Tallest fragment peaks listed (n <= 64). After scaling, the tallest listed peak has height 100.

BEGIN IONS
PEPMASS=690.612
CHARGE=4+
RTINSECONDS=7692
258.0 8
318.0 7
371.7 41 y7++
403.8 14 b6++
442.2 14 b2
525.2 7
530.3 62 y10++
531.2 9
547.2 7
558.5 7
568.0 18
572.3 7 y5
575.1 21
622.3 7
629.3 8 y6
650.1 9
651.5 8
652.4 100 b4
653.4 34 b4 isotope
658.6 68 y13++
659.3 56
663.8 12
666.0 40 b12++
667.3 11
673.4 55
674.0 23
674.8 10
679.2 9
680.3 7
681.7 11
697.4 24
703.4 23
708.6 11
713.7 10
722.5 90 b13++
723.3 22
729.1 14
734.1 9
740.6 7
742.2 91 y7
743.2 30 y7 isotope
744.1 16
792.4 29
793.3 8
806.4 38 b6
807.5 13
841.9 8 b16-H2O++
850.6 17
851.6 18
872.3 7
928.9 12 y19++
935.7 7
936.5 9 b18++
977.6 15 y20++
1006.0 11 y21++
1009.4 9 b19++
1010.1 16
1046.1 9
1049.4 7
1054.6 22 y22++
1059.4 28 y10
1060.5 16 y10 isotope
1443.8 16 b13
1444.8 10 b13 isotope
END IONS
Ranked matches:
1) [+229.1629]-IVPLPGPP[+15.9949]GAEGLP[+15.9949]GSP[+15.9949]GFP[+15.9949]GPQGDR, probability 0.35
2) something else, probability 0.65

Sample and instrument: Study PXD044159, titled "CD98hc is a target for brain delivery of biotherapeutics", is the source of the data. The specimen is from Homo sapiens. The proteins were cleaved with trypsin. Fragmentation was carried out by CID, with Orbitrap Fusion as the instrument. Fragment m/z values are accurate only to about 0.5.